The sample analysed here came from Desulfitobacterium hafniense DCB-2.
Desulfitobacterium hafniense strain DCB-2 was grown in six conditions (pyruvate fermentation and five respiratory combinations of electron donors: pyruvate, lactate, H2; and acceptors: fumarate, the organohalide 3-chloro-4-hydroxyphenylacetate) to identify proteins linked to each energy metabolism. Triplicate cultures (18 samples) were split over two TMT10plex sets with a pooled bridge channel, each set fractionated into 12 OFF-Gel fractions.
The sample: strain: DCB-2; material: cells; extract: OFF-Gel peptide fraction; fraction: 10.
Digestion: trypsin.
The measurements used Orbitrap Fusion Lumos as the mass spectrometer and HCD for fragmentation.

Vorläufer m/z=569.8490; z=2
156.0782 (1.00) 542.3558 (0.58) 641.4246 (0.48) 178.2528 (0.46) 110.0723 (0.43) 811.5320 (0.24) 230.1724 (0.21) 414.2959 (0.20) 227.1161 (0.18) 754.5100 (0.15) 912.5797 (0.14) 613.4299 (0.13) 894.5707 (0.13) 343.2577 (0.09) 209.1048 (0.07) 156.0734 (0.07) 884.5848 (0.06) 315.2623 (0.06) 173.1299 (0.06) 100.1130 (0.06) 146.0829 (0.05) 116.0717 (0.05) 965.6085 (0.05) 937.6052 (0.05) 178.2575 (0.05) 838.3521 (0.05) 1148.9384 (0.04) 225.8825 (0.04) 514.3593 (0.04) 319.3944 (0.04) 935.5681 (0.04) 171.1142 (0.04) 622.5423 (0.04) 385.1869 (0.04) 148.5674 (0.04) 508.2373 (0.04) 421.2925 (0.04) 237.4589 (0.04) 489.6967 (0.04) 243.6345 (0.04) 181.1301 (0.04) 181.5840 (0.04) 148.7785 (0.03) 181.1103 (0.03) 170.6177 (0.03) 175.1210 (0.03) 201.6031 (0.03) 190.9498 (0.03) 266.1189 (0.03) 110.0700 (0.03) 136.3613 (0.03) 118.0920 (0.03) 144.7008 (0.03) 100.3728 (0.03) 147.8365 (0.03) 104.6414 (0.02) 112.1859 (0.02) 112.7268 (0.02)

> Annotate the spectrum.
- y1 +H, 156.08
- y2 +A, 227.12
- y4 +GT, 385.19
- b1 +(+229.16)-L, 343.26
- b2 +A, 414.30
- b3 +Q, 542.36
- b4 +V, 641.42
- b5 +L, 754.51
- b6 +G, 811.53
- b7 +T, 912.58
- y2-H2O, 209.10
- b7-H2O, 894.57
- b8-H2O, 965.61
- a1, 315.26
- a3, 514.36
- a4, 613.43
- a7, 884.58
- LG internal, 171.11
- immonium H, 110.07
- tag ion, 230.17

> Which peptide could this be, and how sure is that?
(+229.16)-LAQVLGTAH (high)

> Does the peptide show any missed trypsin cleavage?
Zero missed sites.

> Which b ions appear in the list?
b1, b2, b3, b4, b5, b6 and b7.

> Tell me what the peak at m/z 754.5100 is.
m/z 754.5100 is assigned as b5, that is, the first 5 residues (LAQVL), charge 1+.